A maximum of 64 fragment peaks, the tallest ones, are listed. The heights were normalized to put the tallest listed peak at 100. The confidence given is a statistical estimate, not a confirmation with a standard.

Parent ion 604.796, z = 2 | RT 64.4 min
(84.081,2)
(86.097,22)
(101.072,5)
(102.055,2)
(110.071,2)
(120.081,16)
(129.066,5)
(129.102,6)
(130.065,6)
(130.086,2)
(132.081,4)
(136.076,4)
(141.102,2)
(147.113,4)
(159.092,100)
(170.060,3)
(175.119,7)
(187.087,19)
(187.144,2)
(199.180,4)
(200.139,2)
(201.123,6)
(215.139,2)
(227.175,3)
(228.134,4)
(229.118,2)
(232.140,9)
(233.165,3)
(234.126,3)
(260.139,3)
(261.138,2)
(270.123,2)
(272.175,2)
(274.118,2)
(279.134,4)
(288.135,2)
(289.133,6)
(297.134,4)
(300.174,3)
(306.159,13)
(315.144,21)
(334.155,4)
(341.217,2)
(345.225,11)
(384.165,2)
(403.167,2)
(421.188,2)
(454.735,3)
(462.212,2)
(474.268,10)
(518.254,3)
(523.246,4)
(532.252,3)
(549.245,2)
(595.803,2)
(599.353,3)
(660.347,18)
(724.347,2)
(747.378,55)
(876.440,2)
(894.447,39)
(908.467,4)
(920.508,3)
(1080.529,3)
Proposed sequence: GAWFSWELGR
ID confidence: very strong
Calculated monoisotopic mass: 1207.5774 Da; Matched intensity: 72%; Backbone bonds with an ion: 8 of 9; Protein's organism: Psylliodes chrysocephalus; Residues whose order the peaks leave open: G1-A2
Matched peaks:
m/z 86.097: imm(L/I)
m/z 101.072: a2
m/z 102.055: imm(E)
m/z 120.081: imm(F)
m/z 129.066: b2
m/z 159.092: imm(W)
m/z 175.119: y1
m/z 232.140: y2
m/z 274.118: internal-SW
m/z 297.134: b3-H2O
m/z 306.159: internal-WF-CO
m/z 315.144: b3
m/z 334.155: internal-WF
m/z 345.225: y3
m/z 421.188: internal-WFS
m/z 462.212: b4
m/z 474.268: y4
m/z 532.252: y8-NH3^2
m/z 549.245: b5
m/z 660.347: y5
m/z 747.378: y6
m/z 876.440: y7-H2O
m/z 894.447: y7
m/z 1080.529: y8

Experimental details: The biological source of the sample is Psylliodes chrysocephalus. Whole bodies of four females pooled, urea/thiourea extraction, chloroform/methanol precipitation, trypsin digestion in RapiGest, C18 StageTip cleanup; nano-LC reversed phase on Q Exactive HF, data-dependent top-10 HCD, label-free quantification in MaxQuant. The sample: material: whole body, adult females (pool of 4). Protease: trypsin. The fragmentation method was HCD.